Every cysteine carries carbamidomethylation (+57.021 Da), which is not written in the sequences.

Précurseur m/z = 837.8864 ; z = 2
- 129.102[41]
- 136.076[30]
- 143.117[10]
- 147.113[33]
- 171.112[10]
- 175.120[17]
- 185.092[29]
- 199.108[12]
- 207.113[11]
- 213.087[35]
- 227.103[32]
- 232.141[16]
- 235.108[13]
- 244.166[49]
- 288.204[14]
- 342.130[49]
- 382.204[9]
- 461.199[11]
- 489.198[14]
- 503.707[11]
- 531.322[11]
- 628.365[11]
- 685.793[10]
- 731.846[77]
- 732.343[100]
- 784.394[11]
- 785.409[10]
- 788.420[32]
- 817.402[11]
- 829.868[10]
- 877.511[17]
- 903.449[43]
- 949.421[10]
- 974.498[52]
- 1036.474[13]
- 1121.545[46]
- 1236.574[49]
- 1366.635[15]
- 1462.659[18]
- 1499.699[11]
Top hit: PDPEDFADEQSLVGR - 99%
Formula: C71H107N19O28
Calculated mass: 1673.7533 Da
Mass error: +3.0 ppm
Share of listed intensity explained: 63%
Neutral mass: 1673.758 Da
Peaks accounted for:
- 129.102[41] unknown
- 136.076[30] unknown
- 143.117[10] unknown
- 147.113[33] unknown
- 171.112[10] unknown
- 175.120[17] y1
- 185.092[29] a2
- 199.108[12] int(PE-CO)
- 207.113[11] unknown
- 213.087[35] b2
- 227.103[32] int(PE)
- 232.141[16] y2
- 235.108[13] unknown
- 244.166[49] unknown
- 288.204[14] unknown
- 342.130[49] int(DPE)
- 382.204[9] unknown
- 461.199[11] unknown
- 489.198[14] int(PEDF)
- 503.707[11] unknown
- 531.322[11] y5
- 628.365[11] unknown
- 685.793[10] unknown
- 731.846[77] y13++
- 732.343[100] y13++ isotope
- 784.394[11] unknown
- 785.409[10] unknown
- 788.420[32] y7
- 817.402[11] unknown
- 829.868[10] unknown
- 877.511[17] unknown
- 903.449[43] y8
- 949.421[10] unknown
- 974.498[52] y9
- 1036.474[13] unknown
- 1121.545[46] y10
- 1236.574[49] y11
- 1366.635[15] unknown
- 1462.659[18] y13
- 1499.699[11] unknown

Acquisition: Biological source: Homo sapiens. Fragmentation: HCD.